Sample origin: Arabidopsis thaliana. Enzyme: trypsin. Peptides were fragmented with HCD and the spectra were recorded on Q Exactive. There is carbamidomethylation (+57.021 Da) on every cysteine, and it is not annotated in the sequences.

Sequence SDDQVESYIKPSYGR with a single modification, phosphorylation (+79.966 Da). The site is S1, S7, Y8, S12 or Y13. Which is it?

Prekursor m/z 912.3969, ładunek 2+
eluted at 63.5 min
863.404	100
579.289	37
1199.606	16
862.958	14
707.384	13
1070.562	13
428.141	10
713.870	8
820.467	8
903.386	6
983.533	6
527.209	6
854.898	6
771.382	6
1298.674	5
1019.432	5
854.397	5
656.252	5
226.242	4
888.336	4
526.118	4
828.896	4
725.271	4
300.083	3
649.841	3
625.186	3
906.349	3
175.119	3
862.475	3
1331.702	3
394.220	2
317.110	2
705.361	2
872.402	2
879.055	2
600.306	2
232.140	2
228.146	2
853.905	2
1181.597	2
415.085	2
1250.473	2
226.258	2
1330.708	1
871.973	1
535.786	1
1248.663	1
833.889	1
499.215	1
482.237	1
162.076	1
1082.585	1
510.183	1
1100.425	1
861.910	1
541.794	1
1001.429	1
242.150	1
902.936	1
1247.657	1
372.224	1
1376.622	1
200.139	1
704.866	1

The site turns out to be S1: S[Phospho]DDQVESYIKPSYGR. Agreement with y12 2+ at 713.870, y9 at 1070.562 and y10 at 1199.606 is found for S1 but not for S7. For y12 2+ at 713.870, y9 at 1070.562 and y10 at 1199.606, S1 gives a match and placement on Y8 gives none. It is S1, and not S12, that fits y5 at 579.289, y6 at 707.384 and y10 at 1199.606.

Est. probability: 0.99
Identified fragments: y1 (175.119) | y2 (232.140) | y4 (482.237) | y5 (579.289) | y6 (707.384) | y7 (820.467) | y8 (983.533) | y9 (1070.562) | y9 2+ (535.786) | y10 (1199.606) | y10 2+ (600.306) | y11 (1298.674) | y11 2+ (649.841) | y12 2+ (713.870) | y13 2+ (771.382) | y14 2+ (828.896) | b4 (526.118) | b5 (625.186) | y10-H2O (1181.597) | y12-H2O 2+ (704.866) | y12-NH3 2+ (705.361) | b3-H3PO4 (300.083) | b4-H3PO4 (428.141) | b5-H3PO4 (527.209) | b6-H3PO4 (656.252) | b8-H3PO4 (906.349) | b9-H3PO4 (1019.432) | precursor-H3PO4 2+ (863.404) | precursor-H2O 2+ (903.386)